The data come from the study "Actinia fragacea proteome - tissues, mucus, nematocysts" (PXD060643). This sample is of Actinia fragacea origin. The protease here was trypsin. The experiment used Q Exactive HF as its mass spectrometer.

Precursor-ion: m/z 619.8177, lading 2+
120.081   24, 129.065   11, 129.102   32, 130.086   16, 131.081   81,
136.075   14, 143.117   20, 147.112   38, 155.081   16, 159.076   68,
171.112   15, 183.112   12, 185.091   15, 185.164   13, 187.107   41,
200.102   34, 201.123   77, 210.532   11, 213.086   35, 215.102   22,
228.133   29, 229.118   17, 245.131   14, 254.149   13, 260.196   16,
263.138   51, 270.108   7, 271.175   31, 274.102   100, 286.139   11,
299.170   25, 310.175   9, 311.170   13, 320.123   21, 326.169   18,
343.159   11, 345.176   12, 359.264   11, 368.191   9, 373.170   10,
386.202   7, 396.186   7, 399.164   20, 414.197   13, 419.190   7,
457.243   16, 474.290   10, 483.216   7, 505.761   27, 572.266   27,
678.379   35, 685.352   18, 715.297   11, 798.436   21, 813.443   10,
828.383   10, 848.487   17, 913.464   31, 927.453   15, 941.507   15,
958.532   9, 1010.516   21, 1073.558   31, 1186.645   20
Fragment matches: 120.08 = Imm-F | 129.10 = y1-H2O | 130.09 = y1-NH3 | 136.08 = Imm-Y | 147.11 = y1 | 201.12 = a2 | 229.12 = b2 | 310.18 = y2 | 326.17 = b3 | 457.24 = y3 | 505.76 = y8 2+ | 572.27 = y4 | 685.35 = y5 | 798.44 = y6 | 913.46 = y7 | 1010.52 = y8
Potential peptides:
1) DIPDIIDFYK (confidence 0.99)
Elemental formula: C59H87N11O18
Explained intensity: 28%
Backbone bonds with an ion: 8 of 9
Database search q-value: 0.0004
Precursor neutral mass: 1237.621 Da
Residues whose order the peaks leave open: D1-I2